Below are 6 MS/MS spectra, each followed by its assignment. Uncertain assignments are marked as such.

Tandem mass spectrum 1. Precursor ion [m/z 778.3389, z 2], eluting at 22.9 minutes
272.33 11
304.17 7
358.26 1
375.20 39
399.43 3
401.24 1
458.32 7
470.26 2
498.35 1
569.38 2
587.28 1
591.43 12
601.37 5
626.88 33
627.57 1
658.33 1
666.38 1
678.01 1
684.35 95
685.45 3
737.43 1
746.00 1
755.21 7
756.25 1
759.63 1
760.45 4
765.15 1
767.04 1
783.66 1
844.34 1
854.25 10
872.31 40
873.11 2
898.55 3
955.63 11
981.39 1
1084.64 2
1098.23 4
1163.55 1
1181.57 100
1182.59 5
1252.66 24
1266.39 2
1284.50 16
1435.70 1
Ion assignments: 272.33: y2; 401.24: y3; 458.32: y4; 684.35: y6; 898.55: y8; 955.63: y9; 1084.64: y10; 1181.57: y11; 591.43: y11^2; 1252.66: y12; 626.88: y12^2; 304.17: b2; 375.20: b3; 601.37: b5; 872.31: b8; 1284.50: b12; 569.38: y5-H2O; 755.21: b7-H2O; 854.25: b8-H2O; 1266.39: b12-H2O; 685.45: y6 iso1; 756.25: b7-H2O iso1; 873.11: b8 iso1; 1182.59: y11 iso1
Putative IDs:
1. C[Propionamide]EAPEGDVPEGEPR (likely, 70%)
2. something else (long shot, 30%)

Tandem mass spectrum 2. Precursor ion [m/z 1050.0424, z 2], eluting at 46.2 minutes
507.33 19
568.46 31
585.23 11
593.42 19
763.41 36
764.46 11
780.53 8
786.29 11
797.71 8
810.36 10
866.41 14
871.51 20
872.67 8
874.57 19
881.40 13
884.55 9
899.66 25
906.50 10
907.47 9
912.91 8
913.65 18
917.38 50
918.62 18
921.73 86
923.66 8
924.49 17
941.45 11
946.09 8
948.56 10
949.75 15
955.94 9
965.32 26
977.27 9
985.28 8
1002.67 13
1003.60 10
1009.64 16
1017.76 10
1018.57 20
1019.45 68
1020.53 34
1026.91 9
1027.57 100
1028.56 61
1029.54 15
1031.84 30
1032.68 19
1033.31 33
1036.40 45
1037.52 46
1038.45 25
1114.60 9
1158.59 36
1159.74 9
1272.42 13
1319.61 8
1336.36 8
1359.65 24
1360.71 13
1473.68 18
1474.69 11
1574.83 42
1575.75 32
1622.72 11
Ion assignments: 593.42: y4; 763.41: y6; 948.56: y8; 1158.59: y10; 1359.65: y12; 1473.68: y13; 1574.83: y14; 921.73: y17^2; 941.45: b10; 1027.57: y9-H2O; 507.33: b6-H2O; 810.36: b9-NH3; 924.49: b10-NH3; 1037.52: b11-NH3; 1319.61: b14-NH3; 764.46: y6 iso1; 1028.56: y9-H2O iso1; 1038.45: b11-NH3 iso1; 1159.74: y10 iso1; 1360.71: y12 iso1; 1474.69: y13 iso1; 1575.75: y14 iso1
Putative IDs:
1. IGSPAVTNSNIPGQGLDW[Dioxidation]LK (very likely, 85%)
2. something else (long shot, 15%)
Theoretical neutral mass: 2098.0695 Da

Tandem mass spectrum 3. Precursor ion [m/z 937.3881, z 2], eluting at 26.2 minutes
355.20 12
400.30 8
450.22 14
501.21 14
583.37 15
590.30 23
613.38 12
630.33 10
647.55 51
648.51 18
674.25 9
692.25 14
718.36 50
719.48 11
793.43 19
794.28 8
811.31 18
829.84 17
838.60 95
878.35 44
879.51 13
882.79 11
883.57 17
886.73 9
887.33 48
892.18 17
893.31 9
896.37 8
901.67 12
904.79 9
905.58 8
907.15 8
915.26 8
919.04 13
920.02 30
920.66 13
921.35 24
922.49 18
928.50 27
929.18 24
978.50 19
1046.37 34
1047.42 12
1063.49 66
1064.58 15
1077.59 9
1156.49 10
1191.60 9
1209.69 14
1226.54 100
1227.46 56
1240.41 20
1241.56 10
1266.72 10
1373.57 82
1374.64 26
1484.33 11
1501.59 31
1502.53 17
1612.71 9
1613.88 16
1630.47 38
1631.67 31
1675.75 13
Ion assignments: 590.30: y5; 718.36: y7; 878.35: y8; 1063.49: y10; 1226.54: y11; 1373.57: y12; 1675.75: y14; 838.60: y14^2; 887.33: y15^2; 501.21: b4; 811.31: b6; 1156.49: b9; 793.43: b6-H2O; 921.35: b7-H2O; 978.50: b8-H2O; 1612.71: b14-H2O; 355.20: b3-H2O or y3-H2O; 630.33: b5-H2O or y6-NH3; 1501.59: y13 or b13; 928.50: p-H2O^2; 719.48: y7 iso1; 879.51: y8 iso1; 1064.58: y10 iso1; 1374.64: y12 iso1
Putative IDs:
1. TPC[Propionamide]QFYQGC[Carbamidomethyl]AGGC[Carbamidomethyl]EPK (likely, 75%)
2. something else (long shot, 25%)

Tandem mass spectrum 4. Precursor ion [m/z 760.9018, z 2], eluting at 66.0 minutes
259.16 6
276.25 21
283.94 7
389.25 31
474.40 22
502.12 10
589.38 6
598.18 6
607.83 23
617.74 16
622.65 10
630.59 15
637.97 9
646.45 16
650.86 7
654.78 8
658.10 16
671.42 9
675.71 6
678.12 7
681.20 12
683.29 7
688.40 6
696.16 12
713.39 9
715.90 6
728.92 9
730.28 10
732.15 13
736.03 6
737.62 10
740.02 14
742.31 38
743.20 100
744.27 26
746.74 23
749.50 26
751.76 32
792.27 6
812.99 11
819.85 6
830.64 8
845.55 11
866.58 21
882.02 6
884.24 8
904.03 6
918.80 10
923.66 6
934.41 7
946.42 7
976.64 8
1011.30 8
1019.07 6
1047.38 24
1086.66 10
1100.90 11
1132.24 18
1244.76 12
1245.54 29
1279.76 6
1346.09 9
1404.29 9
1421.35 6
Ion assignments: 276.25: y2; 389.25: y3; 845.55: y7; 946.42: y8; 474.40: b4; 1245.54: b11; 259.16: y2-NH3; 751.76: p-H2O^2
Putative IDs:
1. [Formyl]-LFNATTVEDLITR (very likely, 85%)
2. something else (long shot, 15%)
Theoretical neutral mass: 1519.7882 Da

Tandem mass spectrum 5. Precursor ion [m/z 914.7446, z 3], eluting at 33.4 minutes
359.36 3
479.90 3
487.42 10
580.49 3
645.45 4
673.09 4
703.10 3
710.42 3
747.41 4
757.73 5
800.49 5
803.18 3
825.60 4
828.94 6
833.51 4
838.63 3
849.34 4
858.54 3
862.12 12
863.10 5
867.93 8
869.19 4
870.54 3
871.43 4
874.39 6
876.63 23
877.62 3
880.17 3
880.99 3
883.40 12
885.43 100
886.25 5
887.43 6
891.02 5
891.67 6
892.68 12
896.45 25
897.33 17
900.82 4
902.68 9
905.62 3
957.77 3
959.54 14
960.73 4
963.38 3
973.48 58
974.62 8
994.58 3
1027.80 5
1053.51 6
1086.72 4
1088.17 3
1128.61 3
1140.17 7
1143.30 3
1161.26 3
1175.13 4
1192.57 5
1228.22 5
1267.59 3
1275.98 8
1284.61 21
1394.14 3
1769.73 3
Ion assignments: 359.36: y3; 747.41: y6; 973.48: y8; 487.42: y8^2; 1086.72: y9; 1088.17: y19^2; 1267.59: y22^2; 1053.51: b9; 828.94: b15^2; 1769.73: b16; 885.43: b16^2; 1192.57: b21^2; 1228.22: b22^2; 1284.61: b23^2; 858.54: y7-H2O; 896.45: a8; 876.63: y7 or b16-H2O^2
Putative IDs:
1. HAETEINEEGESESNIPEDC[Propionamide]VAIR (likely, 70%)
2. something else (long shot, 30%)

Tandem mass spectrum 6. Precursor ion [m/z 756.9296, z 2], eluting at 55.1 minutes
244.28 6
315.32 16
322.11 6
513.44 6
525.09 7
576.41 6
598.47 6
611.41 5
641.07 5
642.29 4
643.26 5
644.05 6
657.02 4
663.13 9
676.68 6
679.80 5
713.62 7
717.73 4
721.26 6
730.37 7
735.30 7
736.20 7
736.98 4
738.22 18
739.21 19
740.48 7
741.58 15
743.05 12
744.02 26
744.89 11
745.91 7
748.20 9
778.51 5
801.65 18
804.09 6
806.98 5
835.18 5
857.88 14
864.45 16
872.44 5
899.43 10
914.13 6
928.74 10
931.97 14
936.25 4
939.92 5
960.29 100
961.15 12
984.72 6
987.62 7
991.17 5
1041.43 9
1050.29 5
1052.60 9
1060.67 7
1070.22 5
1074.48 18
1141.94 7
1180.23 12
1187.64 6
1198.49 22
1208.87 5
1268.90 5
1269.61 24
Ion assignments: 244.28: y2; 315.32: y3; 872.44: y8; 987.62: y9; 1074.48: y10; 1187.64: y11; 1198.49: b11; 1269.61: b12; 748.20: p-H2O^2
Putative IDs:
1. LLVLSDIE[Methyl]ETAAPK (toss-up, 60%)
2. LLVLSDIEE[Methyl]TAAPK (long shot, 30%)
3. something else (long shot, 10%)

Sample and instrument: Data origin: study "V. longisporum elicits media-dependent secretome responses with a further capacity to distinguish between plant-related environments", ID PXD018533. Sample from Verticillium longisporum. The study compares the secreted proteins (exoproteome) of the vascular plant pathogen Verticillium longisporum grown in different media, including non-plant media, pectin-rich simulated xylem medium and xylem sap extracted from Brassica napus. Pre-grown mycelium was shifted into each medium for four days, and supernatant proteins were analysed by gel-based label-free LC-MS/MS. Sample conditions: strain: Vl43; material: culture supernatant (exoproteome); medium: simulated xylem medium; time: 4 days in test medium after 4 days pre-culture. Digestion protease: trypsin. Acquisition details: instrument LTQ Orbitrap Velos, fragmentation CID. Fragments were measured at unit resolution, so match them within 0.5 m/z.